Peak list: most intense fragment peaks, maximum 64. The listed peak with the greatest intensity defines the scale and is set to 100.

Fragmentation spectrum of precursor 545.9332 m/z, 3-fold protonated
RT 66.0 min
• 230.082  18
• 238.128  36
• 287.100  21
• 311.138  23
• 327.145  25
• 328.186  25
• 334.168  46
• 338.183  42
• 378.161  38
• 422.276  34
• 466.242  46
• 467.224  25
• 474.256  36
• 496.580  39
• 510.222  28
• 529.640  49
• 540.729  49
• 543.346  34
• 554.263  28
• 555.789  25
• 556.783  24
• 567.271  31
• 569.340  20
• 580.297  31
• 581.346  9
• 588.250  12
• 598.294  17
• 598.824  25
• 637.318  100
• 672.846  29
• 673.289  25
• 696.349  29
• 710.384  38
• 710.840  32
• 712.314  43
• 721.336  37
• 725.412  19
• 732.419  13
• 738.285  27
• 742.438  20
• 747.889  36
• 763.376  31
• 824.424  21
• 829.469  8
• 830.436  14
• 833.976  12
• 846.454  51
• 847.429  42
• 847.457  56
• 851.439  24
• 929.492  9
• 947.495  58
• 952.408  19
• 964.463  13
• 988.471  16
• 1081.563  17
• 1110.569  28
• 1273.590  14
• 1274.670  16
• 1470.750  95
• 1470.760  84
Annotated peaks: 422.276 y3 | 569.340 y4 | 732.419 y5 | 846.454 y6 | 947.495 y7 | 474.256 y7 2+ | 1110.569 y8 | 555.789 y8 2+ | 637.318 y9 2+ | 710.840 y10 2+ | 929.492 y7-H2O
Match: NTFYYTNYFFKK
How sure: firm
Elemental formula: C82H106N16O20
Mass error: +0.5 ppm
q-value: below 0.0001

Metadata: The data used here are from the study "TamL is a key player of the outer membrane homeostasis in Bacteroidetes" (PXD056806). The sample was taken from Flavobacterium johnsoniae. The sample: medium: CYE medium. Proteins were digested with trypsin. Spectrometer: timsTOF Pro.